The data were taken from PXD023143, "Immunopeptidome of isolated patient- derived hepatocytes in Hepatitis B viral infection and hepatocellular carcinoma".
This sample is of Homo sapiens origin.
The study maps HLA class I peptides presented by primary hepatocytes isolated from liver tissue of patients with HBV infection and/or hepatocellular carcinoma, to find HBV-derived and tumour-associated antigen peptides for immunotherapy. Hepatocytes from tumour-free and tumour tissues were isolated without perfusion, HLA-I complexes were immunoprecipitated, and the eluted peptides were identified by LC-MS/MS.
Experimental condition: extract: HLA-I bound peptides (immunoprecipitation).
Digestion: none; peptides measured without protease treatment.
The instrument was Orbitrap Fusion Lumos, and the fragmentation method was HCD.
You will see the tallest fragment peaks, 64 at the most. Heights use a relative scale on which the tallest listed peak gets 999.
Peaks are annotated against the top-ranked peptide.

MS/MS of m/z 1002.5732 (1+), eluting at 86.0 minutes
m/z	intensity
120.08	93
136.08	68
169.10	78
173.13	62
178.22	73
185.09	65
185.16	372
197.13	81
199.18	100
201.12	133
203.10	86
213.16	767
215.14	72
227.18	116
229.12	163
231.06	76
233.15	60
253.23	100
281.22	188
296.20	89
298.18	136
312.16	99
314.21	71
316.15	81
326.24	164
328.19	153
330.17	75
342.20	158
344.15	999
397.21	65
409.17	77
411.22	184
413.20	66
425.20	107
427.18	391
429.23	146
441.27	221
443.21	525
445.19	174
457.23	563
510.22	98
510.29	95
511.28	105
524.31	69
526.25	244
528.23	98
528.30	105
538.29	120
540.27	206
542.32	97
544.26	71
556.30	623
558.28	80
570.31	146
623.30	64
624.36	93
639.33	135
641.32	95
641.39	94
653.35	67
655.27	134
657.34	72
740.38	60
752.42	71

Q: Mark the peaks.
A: 215.14 b2 | 233.15 y2 | 330.17 b3 | 427.18 b4-H2O | 445.19 b4 | 540.27 b5-H2O | 558.28 b5 | 639.33 b6-H2O | 657.34 b6 | 752.42 b7-H2O

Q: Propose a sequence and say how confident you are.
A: TIDDIVLTI
Confidence in the match: 90%